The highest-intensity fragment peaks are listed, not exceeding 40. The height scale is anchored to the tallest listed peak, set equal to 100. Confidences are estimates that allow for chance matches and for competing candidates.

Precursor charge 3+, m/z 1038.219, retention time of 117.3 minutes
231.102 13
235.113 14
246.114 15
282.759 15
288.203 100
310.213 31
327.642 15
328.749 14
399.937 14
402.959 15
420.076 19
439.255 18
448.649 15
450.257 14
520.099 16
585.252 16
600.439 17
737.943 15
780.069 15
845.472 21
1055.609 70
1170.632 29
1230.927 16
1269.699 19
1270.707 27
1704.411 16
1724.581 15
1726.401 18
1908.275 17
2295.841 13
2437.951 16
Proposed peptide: EIPVISVVAIM[Oxidation]GTTEESAVDPLTEVLN[Deamidated]IR
Certainty: 0.60
Neutral mass: 3111.635 Da
Annotated peaks:
231.102 13 unknown
235.113 14 unknown
246.114 15 unknown
282.759 15 unknown
288.203 100 y_2
310.213 31 int. IPV
327.642 15 unknown
328.749 14 unknown
399.937 14 unknown
402.959 15 unknown
420.076 19 unknown
439.255 18 b_4
448.649 15 unknown
450.257 14 unknown
520.099 16 unknown
585.252 16 unknown
600.439 17 unknown
737.943 15 unknown
780.069 15 unknown
845.472 21 y_7
1055.609 70 y_9
1170.632 29 y_10
1230.927 16 unknown
1269.699 19 y_11
1270.707 27 y_11 isotope
1704.411 16 unknown
1724.581 15 unknown
1726.401 18 unknown
1908.275 17 unknown
2295.841 13 unknown
2437.951 16 unknown

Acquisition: Proteins were proteolysed with trypsin. Acquisition was done on Q Exactive.